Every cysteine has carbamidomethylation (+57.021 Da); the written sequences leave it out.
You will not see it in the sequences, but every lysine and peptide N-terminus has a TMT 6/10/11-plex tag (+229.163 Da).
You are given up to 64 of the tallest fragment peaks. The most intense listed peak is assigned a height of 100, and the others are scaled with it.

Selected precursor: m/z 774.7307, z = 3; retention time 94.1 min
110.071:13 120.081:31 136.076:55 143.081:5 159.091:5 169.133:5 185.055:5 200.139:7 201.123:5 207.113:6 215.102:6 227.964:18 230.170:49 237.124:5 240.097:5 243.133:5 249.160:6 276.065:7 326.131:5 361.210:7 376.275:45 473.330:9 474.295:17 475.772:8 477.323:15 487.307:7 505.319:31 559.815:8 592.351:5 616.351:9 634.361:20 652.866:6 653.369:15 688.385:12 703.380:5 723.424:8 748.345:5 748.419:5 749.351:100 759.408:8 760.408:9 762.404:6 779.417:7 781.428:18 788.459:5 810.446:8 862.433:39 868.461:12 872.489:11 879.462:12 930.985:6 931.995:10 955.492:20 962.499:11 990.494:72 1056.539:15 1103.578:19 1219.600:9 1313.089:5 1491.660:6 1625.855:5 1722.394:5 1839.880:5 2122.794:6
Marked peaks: 376.275 y1 +K; 505.319 y2 +E; 634.361 y3 +E; 781.428 y4 +F; 868.461 y5 +S; 955.492 y6 +S; 1056.539 y7 +T; 1219.600 y8 +Y; 361.210 b1 +M; 474.295 b2 +L; 749.351 b4 +CD; 862.433 b5 +L; 990.494 b6 +Q; 1103.578 b7 +I; 487.307 y2-H2O; 616.351 y3-H2O; 962.499 a6; 276.065 internal CD; 120.081 imm. F; 136.076 imm. Y; 230.170 cleaved tag
Candidate sequences:
1. MLCDLQIYTSSFEEK (99%)
Calculated monoisotopic mass: 2321.1689 Da | Mass error: +0.6 ppm | Share of listed intensity explained: 65% | Bond coverage: 13 of 14 | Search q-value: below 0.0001 | Protein's organism: Drosophila melanogaster | Precursor neutral mass: 2321.170 Da | Order not fixed by the main ion series: C3-D4

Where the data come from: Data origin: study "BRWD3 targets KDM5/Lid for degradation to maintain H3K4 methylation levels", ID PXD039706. This sample is of Drosophila melanogaster origin. The study asks how the Cul4-DDB1 substrate receptor BRWD3 controls H3K4 methylation in Drosophila. Anti-HA immunoprecipitates from embryos expressing BRWD3-HA and from Oregon-R control embryos (three biological replicates each) were TMT-labelled, pooled and analysed together to find BRWD3 interactors. Sample conditions: material: embryos; time: 18-24 h after egg laying; extract: anti-HA immunoprecipitation; mixed conditions: BRWD3-HA IP and Oregon-R control IP, 3 replicates each. The digesting enzyme was trypsin. Spectra were acquired by HCD fragmentation; the instrument was Orbitrap Fusion.